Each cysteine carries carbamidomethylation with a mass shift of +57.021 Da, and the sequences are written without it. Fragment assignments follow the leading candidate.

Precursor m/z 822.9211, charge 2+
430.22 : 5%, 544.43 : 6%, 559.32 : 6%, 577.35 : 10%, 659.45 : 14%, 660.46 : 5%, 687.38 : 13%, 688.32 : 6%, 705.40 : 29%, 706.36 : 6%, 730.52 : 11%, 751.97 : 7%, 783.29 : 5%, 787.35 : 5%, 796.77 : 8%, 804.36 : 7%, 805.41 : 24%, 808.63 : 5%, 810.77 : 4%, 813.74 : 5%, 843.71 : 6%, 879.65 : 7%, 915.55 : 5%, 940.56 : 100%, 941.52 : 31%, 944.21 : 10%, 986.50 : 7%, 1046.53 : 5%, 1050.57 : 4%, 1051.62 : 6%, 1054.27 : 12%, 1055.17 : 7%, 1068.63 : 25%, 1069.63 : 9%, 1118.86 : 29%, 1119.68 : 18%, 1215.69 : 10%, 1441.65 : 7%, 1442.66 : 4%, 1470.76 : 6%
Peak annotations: 430.22: b5, 544.43: y5, 559.32: b6-H2O, 577.35: b6, 659.45: y6, 660.46: y6 isotope, 687.38: b7-H2O, 705.40: b7, 706.36: b7 isotope, 730.52: y7, 751.97: y14++, 915.55: b9, 940.56: y9, 941.52: y9 isotope, 986.50: b10, 1050.57: y10-H2O, 1051.62: y10-NH3, 1068.63: y10, 1069.63: y10 isotope, 1215.69: y11, 1470.76: b15
Peptide: AAADTFQPLADAQGIR (99%)
Modified residues: none
Chemical formula: C71H113N21O24
Calculated mass: 1643.8267 Da
Mass error: +0.6 ppm
Intensity explained: 64%
Bonds covered: 8 of 15
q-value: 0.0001
Source protein: Uncharacterized protein (CHLRE_02g118650v5, A0A2K3E3H8)
Protein positions: 1051-1066
Taxon: Chlamydomonas reinhardtii
Neutral mass: 1643.828 Da
Order taken from the database: A3-T5, P8-L9, A12-I15

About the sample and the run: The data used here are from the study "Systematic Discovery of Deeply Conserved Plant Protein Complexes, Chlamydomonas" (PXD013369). Origin (species): Chlamydomonas reinhardtii. Conditions of this sample: run type: fraction series; material: whole cells; fraction: 50. Digestion of the proteins employed trypsin. MS/MS fragmentation: CID. The fragment scans are low resolution (about ±0.5 m/z).